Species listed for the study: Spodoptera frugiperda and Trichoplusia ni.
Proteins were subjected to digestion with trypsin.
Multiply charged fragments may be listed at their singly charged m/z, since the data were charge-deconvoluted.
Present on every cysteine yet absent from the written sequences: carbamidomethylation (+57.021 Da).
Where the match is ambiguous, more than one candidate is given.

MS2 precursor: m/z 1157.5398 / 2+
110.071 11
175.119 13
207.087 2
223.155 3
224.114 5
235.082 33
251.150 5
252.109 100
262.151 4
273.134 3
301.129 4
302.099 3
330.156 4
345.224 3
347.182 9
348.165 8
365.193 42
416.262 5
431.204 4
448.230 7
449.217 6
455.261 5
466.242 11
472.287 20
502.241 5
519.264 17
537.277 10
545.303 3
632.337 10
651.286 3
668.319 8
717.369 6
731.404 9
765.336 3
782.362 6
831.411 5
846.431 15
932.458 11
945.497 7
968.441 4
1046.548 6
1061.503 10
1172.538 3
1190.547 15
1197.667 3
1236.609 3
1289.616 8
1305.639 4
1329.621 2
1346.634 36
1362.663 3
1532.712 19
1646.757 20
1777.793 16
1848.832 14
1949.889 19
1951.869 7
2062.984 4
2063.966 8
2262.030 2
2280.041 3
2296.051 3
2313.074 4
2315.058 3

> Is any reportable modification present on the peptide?
Negative.

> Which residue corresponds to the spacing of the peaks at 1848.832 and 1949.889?
The spacing of 101.057 matches threonine (T), whose residue mass is 101.048.

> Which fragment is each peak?
y1 (175.119); y2 (262.151); y4 (472.287); y7 (717.369); y8 (831.411); y9 (932.458); y10 (1061.503); y11 (1190.547); y12 (1289.616); y13 (1346.634); y14 (1532.712); y15 (1646.757); y16 (1777.793); y17 (1848.832); y18 (1949.889); y19 (2062.984); b2 (252.109); b3 (365.193); b4 (466.242); b5 (537.277); b6 (668.319); b7 (782.362); b8 (968.441); y4-NH3 (455.261); y11-H2O (1172.538); y13-NH3 (1329.621); b2-NH3 (235.082); b3-H2O (347.182); b3-NH3 (348.165); b4-H2O (448.230); b4-NH3 (449.217); b5-H2O (519.264); b6-NH3 (651.286); b7-NH3 (765.336); a2 (224.114); internal HL-CO (223.155); internal HL (251.150); internal NW-CO (273.134); internal NW (301.129); imm. H (110.071)

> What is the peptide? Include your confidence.
NHLTAMNWGVEETNGGMPLSR
Assignment confidence: almost certain
Competing matches: n/a

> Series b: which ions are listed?
b2, b3, b4, b5, b6, b7 and b8.

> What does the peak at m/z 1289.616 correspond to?
The peak at m/z 1289.616 is assigned to y12, which represents the last 12 residues (VEETNGGMPLSR), charge 1+.

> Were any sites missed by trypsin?
Count: 0.